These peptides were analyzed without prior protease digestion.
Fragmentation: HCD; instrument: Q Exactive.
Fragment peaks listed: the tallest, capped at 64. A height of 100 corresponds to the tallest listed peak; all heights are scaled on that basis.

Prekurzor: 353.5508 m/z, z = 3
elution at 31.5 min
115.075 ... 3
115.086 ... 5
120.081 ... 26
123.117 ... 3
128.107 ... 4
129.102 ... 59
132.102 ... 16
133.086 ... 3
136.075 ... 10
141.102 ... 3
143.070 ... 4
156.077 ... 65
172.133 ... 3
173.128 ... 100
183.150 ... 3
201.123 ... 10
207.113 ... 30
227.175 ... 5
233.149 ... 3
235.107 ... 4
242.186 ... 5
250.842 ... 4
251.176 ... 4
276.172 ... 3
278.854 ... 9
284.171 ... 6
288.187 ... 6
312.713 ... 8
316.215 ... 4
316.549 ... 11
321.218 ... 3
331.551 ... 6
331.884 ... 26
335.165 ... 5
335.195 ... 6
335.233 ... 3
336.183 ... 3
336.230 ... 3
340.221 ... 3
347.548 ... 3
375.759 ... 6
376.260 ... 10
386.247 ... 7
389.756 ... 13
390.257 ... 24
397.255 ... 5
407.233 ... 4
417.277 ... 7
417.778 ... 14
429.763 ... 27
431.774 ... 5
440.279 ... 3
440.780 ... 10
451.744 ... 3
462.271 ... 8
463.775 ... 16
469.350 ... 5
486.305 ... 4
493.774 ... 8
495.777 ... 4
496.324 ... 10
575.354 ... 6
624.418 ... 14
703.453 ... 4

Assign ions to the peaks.
120.081: immonium F, 156.077: y1, 173.128: a2, 201.123: b2, 207.113: internal SF-CO, 235.107: internal SF, 242.186: internal LK, 276.172: internal FK, 284.171: y2, 312.713: y5++, 347.548: precursor-H2O+++, 386.247: y6++, 397.255: y3, 429.763: y7++, 462.271: internal SFKV, 469.350: internal KVLK, 486.305: y8++, 496.324: y4, 624.418: y5

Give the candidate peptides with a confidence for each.
SLSFKVLKH (prob. 0.99)